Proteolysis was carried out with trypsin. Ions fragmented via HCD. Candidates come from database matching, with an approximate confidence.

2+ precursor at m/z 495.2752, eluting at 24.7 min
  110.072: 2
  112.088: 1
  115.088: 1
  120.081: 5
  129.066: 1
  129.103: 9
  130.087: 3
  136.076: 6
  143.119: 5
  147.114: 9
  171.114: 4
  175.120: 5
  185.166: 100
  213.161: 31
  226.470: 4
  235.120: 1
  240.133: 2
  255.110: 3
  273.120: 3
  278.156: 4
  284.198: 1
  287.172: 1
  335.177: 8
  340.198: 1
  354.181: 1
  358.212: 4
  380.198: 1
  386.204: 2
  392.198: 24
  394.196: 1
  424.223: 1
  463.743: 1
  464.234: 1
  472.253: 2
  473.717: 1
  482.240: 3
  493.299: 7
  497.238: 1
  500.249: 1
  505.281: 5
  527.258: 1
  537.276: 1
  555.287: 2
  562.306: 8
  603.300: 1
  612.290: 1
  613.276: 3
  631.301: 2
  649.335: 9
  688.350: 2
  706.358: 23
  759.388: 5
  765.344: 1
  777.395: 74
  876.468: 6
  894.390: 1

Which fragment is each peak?
internal AG: 129.066
y1-H2O: 129.103
y1-NH3: 130.087
internal VA-CO: 143.119
y1: 147.114
internal VA: 171.114
a2: 185.166
b2: 213.161
internal AGSG: 273.120
y2: 278.156
b3: 284.198
y3: 335.177
y9-H2O++: 380.198
y4: 392.198
y5: 505.281
y6: 562.306
y7: 649.335
y8-H2O: 688.350
y8: 706.358
y9-H2O: 759.388
y9: 777.395
y10: 876.468

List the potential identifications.
LVAGSGIGGMK
ID confidence: 99%